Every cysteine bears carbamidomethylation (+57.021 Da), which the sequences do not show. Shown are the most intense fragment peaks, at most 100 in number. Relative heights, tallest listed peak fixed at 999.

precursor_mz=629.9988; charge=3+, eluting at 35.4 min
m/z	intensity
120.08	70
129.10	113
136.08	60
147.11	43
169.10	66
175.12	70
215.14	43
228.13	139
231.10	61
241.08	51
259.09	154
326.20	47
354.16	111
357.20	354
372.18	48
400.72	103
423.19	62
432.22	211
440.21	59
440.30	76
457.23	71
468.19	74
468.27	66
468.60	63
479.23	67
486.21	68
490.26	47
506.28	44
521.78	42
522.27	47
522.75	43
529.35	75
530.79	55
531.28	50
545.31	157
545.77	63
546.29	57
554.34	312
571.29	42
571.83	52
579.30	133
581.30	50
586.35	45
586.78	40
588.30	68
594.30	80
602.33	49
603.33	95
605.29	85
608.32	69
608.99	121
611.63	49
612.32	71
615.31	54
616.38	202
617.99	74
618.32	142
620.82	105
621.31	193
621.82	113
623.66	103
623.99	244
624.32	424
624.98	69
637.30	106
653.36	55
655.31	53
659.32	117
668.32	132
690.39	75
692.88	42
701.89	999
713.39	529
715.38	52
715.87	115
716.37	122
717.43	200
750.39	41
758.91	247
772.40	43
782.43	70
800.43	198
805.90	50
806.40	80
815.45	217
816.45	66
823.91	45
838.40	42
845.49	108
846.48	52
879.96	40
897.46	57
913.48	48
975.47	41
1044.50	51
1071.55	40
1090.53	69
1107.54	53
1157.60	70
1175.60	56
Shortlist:
1. EELNPYTKISPALGAER: 99%
Modifications: none; Formula: C83H134N22O28; Intensity explained: 46%; Backbone bonds with an ion: 11 of 16; Residues whose order the peaks leave open: T7-K8, P11-A12, G14-E16
Peaks accounted for:
175.12  y1
432.22  y4
545.31  y5
713.39  y7
357.20  y7 2+
800.43  y8
400.72  y8 2+
571.83  y11 2+
653.36  y12 2+
701.89  y13 2+
758.91  y14 2+
506.28  y14 3+
815.45  y15 2+
259.09  b2
372.18  b3
486.21  b4
975.47  b8
1175.60  b10
588.30  b10 2+
692.88  y13-H2O 2+
241.08  b2-H2O
354.16  b3-H2O
479.23  b8-H2O 2+
579.30  b10-H2O 2+
231.10  a2
624.32  parent-NH3 3+
169.10  int. PA
228.13  int. LN
490.26  int. PYTK
136.08  Imm-Y

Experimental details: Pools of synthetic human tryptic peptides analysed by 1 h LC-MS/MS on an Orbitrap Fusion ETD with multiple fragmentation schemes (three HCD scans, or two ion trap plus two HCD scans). MS/MS fragmentation: HCD. Source: synthetic peptides.